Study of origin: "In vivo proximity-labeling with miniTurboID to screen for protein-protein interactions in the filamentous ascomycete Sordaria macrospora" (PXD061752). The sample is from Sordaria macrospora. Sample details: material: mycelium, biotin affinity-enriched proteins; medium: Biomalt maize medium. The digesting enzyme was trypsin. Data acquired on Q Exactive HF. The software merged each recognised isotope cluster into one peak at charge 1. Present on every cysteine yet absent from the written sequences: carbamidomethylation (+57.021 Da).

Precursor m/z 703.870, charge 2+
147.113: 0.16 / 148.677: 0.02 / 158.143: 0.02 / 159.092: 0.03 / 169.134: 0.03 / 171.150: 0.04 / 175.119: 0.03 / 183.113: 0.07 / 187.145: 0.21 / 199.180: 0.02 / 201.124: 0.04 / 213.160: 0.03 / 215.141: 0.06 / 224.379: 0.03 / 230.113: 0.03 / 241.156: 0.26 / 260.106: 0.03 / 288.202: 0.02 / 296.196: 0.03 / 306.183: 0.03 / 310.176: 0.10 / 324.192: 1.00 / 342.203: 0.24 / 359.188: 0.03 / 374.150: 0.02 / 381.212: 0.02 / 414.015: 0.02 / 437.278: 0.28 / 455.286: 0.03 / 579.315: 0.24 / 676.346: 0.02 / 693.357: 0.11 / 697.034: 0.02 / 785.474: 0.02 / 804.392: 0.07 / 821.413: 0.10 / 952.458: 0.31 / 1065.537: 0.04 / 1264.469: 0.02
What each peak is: 147.113 = y1+, 310.176 = y2+, 381.212 = y3+, 579.315 = y5+, 693.357 = y6+, 821.413 = y7+, 952.458 = y8+, 1065.537 = y9+, 241.156 = b2+, 342.203 = b3+, 455.286 = b4+, 804.392 = y7-NH3+, 324.192 = b3-H2O+, 437.278 = b4-H2O+, 213.160 = a2+, 183.113 = int. VT-H2O, 187.145 = int. TI-CO, 201.124 = int. VT, 215.141 = int. TI, 260.106 = int. MQ, 374.150 = int. MQN
Peptide call: (fo)-IVTIMQNPTAYK
Certainty: highly likely, 85%
Chemical formula: C63H103N15O19S | Theoretical neutral mass: 1405.7275 Da | Species: Sordaria macrospora | Precursor neutral mass: 1405.725 Da